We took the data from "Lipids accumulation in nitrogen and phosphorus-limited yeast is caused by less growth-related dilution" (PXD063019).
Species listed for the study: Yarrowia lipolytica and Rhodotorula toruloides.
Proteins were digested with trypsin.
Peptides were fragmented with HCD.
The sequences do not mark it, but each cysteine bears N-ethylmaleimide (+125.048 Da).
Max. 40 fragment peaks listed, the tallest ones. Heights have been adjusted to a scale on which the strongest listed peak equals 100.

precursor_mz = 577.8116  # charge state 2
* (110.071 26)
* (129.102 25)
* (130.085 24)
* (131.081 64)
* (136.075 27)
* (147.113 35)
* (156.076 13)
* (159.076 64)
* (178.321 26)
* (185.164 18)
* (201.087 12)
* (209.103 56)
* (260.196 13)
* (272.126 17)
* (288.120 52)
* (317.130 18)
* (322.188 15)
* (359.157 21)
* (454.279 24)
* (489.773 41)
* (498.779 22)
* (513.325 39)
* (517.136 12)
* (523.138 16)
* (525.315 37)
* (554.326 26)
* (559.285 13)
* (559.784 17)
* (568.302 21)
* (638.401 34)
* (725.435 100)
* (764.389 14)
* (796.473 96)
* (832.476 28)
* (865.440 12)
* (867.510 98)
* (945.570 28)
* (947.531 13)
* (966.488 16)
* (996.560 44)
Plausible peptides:
1. SAEAASLAGHLK | 0.99
PTMs: none
Molecular formula: C49H83N15O17
Monoisotopic mass: 1153.6091 Da
Mass error: -0.4 ppm
Explained intensity: 66%
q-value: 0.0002
Neutral mass: 1153.609 Da
Stretches of unproven order: S1-A2, G9-H10
Marked peaks:
* (110.071 26) [immonium H]
* (129.102 25) [y1-18]
* (130.085 24) [y1-17]
* (131.081 64) [a2]
* (136.075 27) [?]
* (147.113 35) [y1]
* (156.076 13) [?]
* (159.076 64) [b2]
* (178.321 26) [?]
* (185.164 18) [?]
* (201.087 12) [internal AE]
* (209.103 56) [?]
* (260.196 13) [y2]
* (272.126 17) [internal AEA]
* (288.120 52) [b3]
* (317.130 18) [?]
* (322.188 15) [?]
* (359.157 21) [b4]
* (454.279 24) [y4]
* (489.773 41) [y10-18(2+)]
* (498.779 22) [y10(2+)]
* (513.325 39) [?]
* (517.136 12) [?]
* (523.138 16) [?]
* (525.315 37) [y5]
* (554.326 26) [?]
* (559.285 13) [?]
* (559.784 17) [?]
* (568.302 21) [?]
* (638.401 34) [y6]
* (725.435 100) [y7]
* (764.389 14) [?]
* (796.473 96) [y8]
* (832.476 28) [?]
* (865.440 12) [?]
* (867.510 98) [y9]
* (945.570 28) [?]
* (947.531 13) [?]
* (966.488 16) [?]
* (996.560 44) [y10]